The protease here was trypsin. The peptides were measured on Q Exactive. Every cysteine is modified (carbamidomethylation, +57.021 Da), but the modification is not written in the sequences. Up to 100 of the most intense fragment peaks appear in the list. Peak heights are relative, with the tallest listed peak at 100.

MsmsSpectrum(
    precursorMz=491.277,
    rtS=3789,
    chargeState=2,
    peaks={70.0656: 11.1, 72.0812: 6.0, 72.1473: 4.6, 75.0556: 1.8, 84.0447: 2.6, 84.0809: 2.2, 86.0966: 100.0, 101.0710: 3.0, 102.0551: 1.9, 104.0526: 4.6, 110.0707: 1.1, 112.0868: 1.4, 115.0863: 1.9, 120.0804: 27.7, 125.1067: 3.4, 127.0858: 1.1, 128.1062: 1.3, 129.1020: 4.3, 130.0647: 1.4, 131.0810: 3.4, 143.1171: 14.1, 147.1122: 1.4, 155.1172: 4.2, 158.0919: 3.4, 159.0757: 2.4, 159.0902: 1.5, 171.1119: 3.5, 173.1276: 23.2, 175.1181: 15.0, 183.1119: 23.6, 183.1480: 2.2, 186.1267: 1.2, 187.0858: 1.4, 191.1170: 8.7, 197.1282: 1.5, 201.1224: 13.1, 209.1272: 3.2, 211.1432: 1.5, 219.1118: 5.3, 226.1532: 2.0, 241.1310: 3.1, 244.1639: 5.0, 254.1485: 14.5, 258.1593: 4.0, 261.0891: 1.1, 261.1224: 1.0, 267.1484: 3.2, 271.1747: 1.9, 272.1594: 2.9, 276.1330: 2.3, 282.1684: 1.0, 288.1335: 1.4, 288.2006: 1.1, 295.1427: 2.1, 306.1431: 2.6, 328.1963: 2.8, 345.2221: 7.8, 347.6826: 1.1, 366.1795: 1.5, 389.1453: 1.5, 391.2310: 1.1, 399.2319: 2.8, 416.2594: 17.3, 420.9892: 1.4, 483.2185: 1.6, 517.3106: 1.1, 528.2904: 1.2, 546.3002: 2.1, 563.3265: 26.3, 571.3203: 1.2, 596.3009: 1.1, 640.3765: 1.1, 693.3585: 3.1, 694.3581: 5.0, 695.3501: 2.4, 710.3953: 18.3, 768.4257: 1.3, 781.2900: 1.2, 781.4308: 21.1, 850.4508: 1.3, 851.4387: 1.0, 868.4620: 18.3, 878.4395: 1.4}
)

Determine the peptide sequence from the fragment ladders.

The neutral mass is 980.539 Da for the 2+ precursor at m/z 491.277.

Stepping through the y ions from the C-terminus, beginning from water plus a proton (19.018):
y1 175.1181: +156.1003 = R
y2 288.2006: +113.0825 = L/I
y3 345.2221: +57.0215 = G
y4 416.2594: +71.0373 = A
y5 563.3265: +147.0671 = F
y6 710.3953: +147.0688 = F
y7 781.4308: +71.0355 = A
y8 868.4620: +87.0312 = S
Difference between MH+ and the last y ion: 113.08 = L/I

b series read N-terminus first; origin at a proton (1.007):
b2 201.1224: +200.1151 = perhaps L/I + S, or T + V (order unknown)
b3 272.1594: +71.0370 = A
b? 694.3581: +422.1987 = an unassigned stretch
Last b ion to MH+ minus water: 269.18 = perhaps L/I + R (order unknown)

Peptide: LSAFFAGIR | calculated mass: 980.544 Da. Telling L from I takes more than these masses.

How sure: almost certain, 99%
Assigned peaks: 175.1181: y1 +R, 288.2006: y2 +I, 345.2221: y3 +G, 416.2594: y4 +A, 563.3265: y5 +F, 282.1684: y5++, 710.3953: y6 +F, 781.4308: y7 +A, 868.4620: y8 +S, 201.1224: b2 +LS, 272.1594: b3 +A, 694.3581: b7, 158.0919: y1-NH3, 271.1747: y2-NH3, 328.1963: y3-NH3, 399.2319: y4-NH3, 546.3002: y5-NH3, 850.4508: y8-H2O, 851.4387: y8-NH3, 183.1119: b2-H2O, 254.1485: b3-H2O, 173.1276: a2, 244.1639: a3, 131.0810: SA-CO internal, 143.1171: GI-CO internal, 159.0757: SA internal, 171.1119: GI internal, 191.1170: AF-CO internal, 219.1118: AF internal, 267.1484: FF-CO internal, 276.1330: FAG internal, 288.1335: SAF-H2O internal, 295.1427: FF internal, 306.1431: SAF internal, 366.1795: AFF internal, 86.0966: imm(L/I), 112.0868: imm(R-NH3), 120.0804: imm(F)